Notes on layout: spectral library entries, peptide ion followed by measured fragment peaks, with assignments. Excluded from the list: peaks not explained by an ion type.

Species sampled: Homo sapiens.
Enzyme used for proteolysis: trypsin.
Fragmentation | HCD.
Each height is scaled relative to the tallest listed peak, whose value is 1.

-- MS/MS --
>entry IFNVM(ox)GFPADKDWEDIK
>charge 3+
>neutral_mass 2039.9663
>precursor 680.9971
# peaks
120.081 [0.96] immonium F; 129.103 [0.28] y_1-H2O; 130.087 [0.12] y_1-NH3; 141.103 [0.05] internal PA-CO; 147.113 [0.26] y_1; 169.097 [0.06] internal PA; 186.124 [0.35] internal NV-CO; 205.065 [0.06] internal M(ox)G; 214.119 [0.20] internal NV; 233.165 [1.00] a_2
242.187 [0.06] y_2-H2O; 260.197 [0.47] y_2; 261.160 [0.41] b_2; 262.119 [0.32] internal FN; 284.126 [0.09] internal PAD; 304.133 [0.04] internal VM(ox)G; 316.165 [0.07] internal FPA; 352.133 [0.11] internal M(ox)GF; 375.201 [0.32] b_3; 412.221 [0.10] internal PADK
446.278 [0.07] a_4; 474.272 [0.09] b_4; 527.250 [0.11] internal PADKD; 603.299 [0.04] b_5-H2O; 608.798 [0.19] y_10++; 690.347 [0.16] y_5; 710.842 [0.08] y_12++; 752.358 [0.10] y_13-CH4SO++; 784.358 [0.31] y_13++; 805.377 [0.07] y_6
858.919 [0.08] y_15-CH4SO++; 859.414 [0.11] y_15-CH4SO++ isotope; 882.395 [0.06] b_15-H2O++; 890.916 [0.23] y_15++; 932.453 [0.05] y_16-CH4SO++; 933.460 [0.13] y_7; 964.454 [0.12] y_16++; 1048.505 [0.05] y_8; 1119.537 [0.04] y_9; 1198.588 [0.05] y_10-H2O
1216.588 [0.43] y_10; 1420.677 [0.09] y_12; 1567.729 [0.06] y_13
Certainty: 0.99

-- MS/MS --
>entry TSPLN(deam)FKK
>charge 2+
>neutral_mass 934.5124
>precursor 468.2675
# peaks
120.082 [0.03] immonium F; 129.104 [0.42] y_1-H2O; 130.087 [0.10] y_1-NH3; 147.114 [0.21] y_1; 161.093 [0.66] a_2; 171.077 [0.02] b_2-H2O; 183.151 [0.21] internal PL-CO; 189.088 [0.31] b_2; 211.145 [0.12] internal PL; 257.199 [0.03] y_2-H2O
258.147 [0.13] a_3; 275.210 [0.10] y_2; 326.173 [0.11] internal PLN(deam); 374.226 [1.00] y_6++; 417.745 [0.14] y_7++; 422.280 [0.27] y_3; 473.244 [0.10] internal PLN(deam)F; 537.308 [0.70] y_4; 601.341 [0.12] internal PLN(deam)FK; 650.392 [0.33] y_5
747.445 [0.92] y_6; 834.477 [0.03] y_7
Certainty: 0.99